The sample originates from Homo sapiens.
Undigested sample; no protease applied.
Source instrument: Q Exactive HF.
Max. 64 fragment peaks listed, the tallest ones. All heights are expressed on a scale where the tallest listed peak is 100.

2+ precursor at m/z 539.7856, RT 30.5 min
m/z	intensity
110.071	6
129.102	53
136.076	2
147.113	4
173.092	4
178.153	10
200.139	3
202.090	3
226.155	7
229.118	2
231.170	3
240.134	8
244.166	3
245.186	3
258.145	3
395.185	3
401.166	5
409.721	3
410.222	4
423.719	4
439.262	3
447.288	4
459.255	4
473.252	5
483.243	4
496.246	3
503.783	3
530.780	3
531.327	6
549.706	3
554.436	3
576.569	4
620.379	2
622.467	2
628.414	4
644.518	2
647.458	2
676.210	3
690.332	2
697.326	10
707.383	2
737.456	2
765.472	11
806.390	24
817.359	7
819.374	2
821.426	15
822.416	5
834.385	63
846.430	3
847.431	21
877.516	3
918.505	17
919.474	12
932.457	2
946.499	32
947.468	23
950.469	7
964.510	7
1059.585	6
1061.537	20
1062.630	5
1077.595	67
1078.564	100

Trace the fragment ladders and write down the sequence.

Precursor m/z = 539.7856, charge = 2+, neutral mass = 1077.557 Da.

y fragments, read from the C-terminus, starting with one water and one proton (19.018):
y2 245.186: +226.168 = maybe L/I + L/I
y(n) 707.383: +462.197 = a gap that this step does not resolve
y(n) 821.426: +114.043 = maybe N, or G + G
y(n) 950.469: +129.043 = E
The last y ion falls 128.09 short of MH+, which corresponds to K

With a proton (1.007) as the starting point, the b ladder from the N-terminus reads:
b2 258.145: +257.138 = a gap, perhaps E + K, or R + T
b(n) 697.326: +439.181 = a gap that this step does not resolve
b(n) 834.385: +137.059 = H
b(n) 947.468: +113.083 = L/I
Spacing between the final b ion and MH+ minus water: 113.09 = L/I

Between the cleavages of b 697.326 and y 707.383, by the precursor mass: 325.14 = a gap that this step does not resolve

So far the sequence reads KE(114.043 Da)(325.14 Da)HLL, with masses in place of the unread parts. Read L as L or I.

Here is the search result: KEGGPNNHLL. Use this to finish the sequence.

GG accounts for the 114.043 gap (calc. 114.043).
PNN accounts for the 325.14 gap (calc. 325.139).
The whole peptide comes to 1077.557 Da, against 1077.557 measured.

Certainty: 99%
Ion assignments: 245.186 is y2; 707.383 is y6; 821.426 is y8; 950.469 is y9; 258.145 is b2; 697.326 is b7; 834.385 is b8; 947.468 is b9; 932.457 is y9-H2O; 240.134 is b2-H2O; 817.359 is b8-NH3; 806.390 is a8; 919.474 is a9; 530.780 is p-H2O²⁺; 1078.564 is p; 110.071 is immonium H